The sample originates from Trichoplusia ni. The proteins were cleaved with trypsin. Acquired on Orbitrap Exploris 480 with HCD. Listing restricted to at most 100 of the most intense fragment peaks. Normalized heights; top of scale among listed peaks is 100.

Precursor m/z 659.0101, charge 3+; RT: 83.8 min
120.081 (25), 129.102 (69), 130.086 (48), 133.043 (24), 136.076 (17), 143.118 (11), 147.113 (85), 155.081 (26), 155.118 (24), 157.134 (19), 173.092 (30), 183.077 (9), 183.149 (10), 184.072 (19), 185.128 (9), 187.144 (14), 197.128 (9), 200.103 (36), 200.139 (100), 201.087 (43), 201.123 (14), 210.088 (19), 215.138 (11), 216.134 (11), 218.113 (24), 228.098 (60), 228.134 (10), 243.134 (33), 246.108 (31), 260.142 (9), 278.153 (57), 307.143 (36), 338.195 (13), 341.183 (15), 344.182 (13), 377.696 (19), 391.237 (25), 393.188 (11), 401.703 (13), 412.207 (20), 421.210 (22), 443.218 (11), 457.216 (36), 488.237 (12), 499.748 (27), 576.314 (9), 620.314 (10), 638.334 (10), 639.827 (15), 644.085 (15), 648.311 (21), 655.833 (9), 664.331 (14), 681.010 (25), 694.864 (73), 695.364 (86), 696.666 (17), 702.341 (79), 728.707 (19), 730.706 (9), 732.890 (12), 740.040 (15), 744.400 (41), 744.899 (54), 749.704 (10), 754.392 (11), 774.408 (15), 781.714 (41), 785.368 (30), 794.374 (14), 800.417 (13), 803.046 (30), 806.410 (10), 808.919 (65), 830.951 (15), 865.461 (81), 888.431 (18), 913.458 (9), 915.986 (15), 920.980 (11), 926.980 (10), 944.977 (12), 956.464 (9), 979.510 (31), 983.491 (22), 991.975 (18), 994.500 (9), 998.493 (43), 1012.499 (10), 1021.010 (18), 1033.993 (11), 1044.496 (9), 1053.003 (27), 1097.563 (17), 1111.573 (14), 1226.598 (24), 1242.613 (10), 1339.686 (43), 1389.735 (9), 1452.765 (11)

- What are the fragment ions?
  y1	147.113
y2	278.153
y3	391.237
y7	794.374
y12^2	694.864
y13^2	744.400
y14^2	808.919
y15^2	865.461
y16^2	915.986
b2	246.108
b4	488.237
y1-18	129.102
y1-17	130.086
y2-18	260.142
b2-18	228.098
b3-18	341.183
a2	218.113
internal TLE	344.182
y12^2 iso1	695.364
y13^2 iso1	744.899

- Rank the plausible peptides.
  [+57.0215]-STLEVPERVLNSSDIMK - probable

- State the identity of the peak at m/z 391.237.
  That peak, m/z 391.237, is y3: the last 3 residues (IMK), charge 1+.

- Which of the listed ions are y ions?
  y1, y2, y3, y7, y12, y13, y14, y15 and y16.

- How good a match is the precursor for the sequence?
  By calculation the m/z is 659.0103, which means an error of -0.4 ppm.